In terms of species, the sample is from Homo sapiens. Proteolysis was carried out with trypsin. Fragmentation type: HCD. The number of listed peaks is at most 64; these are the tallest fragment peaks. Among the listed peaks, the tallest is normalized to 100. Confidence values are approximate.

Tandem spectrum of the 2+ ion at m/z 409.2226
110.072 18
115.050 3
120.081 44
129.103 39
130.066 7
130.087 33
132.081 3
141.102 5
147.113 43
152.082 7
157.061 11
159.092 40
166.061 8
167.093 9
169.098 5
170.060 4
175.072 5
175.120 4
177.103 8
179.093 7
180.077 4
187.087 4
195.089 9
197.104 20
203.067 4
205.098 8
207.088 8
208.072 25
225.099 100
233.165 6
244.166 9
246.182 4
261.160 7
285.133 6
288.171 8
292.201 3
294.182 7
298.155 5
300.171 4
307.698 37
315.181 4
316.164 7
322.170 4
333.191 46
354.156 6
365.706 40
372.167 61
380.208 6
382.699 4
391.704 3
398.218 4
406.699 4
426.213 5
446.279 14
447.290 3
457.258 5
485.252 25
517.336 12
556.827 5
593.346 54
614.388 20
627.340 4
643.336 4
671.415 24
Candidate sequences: {"SHFLWK": "confident, 99%"}
PTMs: none; Intensity explained: 67%; Cleavages seen: 5 of 5; Taxon: Homo sapiens; Stretches of unproven order: none
Annotated peaks:
110.072: imm(H)
120.081: imm(F)
129.103: y1-H2O
130.087: y1-NH3
147.113: y1
159.092: imm(W)
197.104: a2
207.088: b2-H2O
225.099: b2
233.165: internal FL-CO
261.160: internal FL
285.133: internal HF
300.171: internal LW
315.181: y2-H2O
316.164: y2-NH3
333.191: y2
354.156: b3-H2O
365.706: y5^2+
372.167: b3
398.218: internal HFL
446.279: y3
457.258: a4
485.252: b4
593.346: y4